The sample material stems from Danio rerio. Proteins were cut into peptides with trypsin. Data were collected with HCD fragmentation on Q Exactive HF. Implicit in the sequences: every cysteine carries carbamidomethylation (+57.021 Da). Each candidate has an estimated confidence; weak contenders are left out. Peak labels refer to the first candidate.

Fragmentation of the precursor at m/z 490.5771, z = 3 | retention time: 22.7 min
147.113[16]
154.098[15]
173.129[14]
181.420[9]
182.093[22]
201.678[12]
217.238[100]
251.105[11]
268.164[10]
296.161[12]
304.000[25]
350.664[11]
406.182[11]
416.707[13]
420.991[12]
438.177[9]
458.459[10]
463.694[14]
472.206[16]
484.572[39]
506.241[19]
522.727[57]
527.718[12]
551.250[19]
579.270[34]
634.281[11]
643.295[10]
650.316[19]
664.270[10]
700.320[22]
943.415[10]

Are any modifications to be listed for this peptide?
Modifications to report: none.

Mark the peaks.
y1	147.113
b2-H2O	182.093
b3-NH3	296.161
y6++	350.664
y7-H2O++	406.182
int NEGH	438.177
y8-NH3++	463.694
y8++	472.206
precursor-H2O+++	484.572
y4	506.241
y9++	522.727
y10++	579.270
y5	643.295
y6	700.320
y8	943.415

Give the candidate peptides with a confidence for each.
QAILTNEGHQCAK
How sure: very strong, 99%
Lower-ranked matches: -

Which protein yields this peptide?
V-type proton ATPase subunit H (atp6v1h, B0R0V8), residues 59 to 71.